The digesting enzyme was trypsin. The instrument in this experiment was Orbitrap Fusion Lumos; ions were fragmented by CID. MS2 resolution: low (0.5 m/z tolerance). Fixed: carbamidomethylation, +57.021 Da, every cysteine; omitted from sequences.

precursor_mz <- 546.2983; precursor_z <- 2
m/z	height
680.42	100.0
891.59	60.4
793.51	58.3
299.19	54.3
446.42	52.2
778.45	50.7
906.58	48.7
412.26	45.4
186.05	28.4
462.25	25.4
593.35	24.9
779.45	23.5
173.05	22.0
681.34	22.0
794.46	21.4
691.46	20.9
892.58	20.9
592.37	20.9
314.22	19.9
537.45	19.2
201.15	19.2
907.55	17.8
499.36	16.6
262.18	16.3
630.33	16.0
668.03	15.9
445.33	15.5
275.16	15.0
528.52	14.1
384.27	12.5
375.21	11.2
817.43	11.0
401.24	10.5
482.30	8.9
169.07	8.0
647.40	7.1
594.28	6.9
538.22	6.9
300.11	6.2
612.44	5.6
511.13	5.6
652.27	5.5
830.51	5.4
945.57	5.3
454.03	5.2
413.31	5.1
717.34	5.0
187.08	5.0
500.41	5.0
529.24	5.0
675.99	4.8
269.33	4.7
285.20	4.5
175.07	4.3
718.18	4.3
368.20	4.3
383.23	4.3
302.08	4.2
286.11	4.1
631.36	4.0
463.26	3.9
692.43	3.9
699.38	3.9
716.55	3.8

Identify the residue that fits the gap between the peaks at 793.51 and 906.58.
The spacing comes out at 113.07. That corresponds to leucine or isoleucine (L/I), residue mass 113.08.

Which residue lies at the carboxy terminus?
Arginine, written R.

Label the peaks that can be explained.
175.07 [y1 +R], 262.18 [y2 +S], 375.21 [y3 +L], 462.25 [y4 +S], 593.35 [y5 +M], 680.42 [y6 +S], 793.51 [y7 +I], 906.58 [y8 +L], 186.05 [b2 +GQ], 299.19 [b3 +L], 412.26 [b4 +I], 499.36 [b5 +S], 630.33 [b6 +M], 717.34 [b7 +S], 830.51 [b8 +L], 169.07 [b2-NH3], 482.30 [b5-NH3], 612.44 [b6-H2O], 699.38 [b7-H2O], 384.27 [a4], 537.45 [parent-H2O^2], 413.31 [b4+i], 463.26 [y4+i], 500.41 [b5+i], 594.28 [y5+i], 631.36 [b6+i], 681.34 [y6+i], 794.46 [y7+i], 907.55 [y8+i]

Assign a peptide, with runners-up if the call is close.
GQLISMSLSR
Estimated probability: 99%

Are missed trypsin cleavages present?
Missed cleavages: none.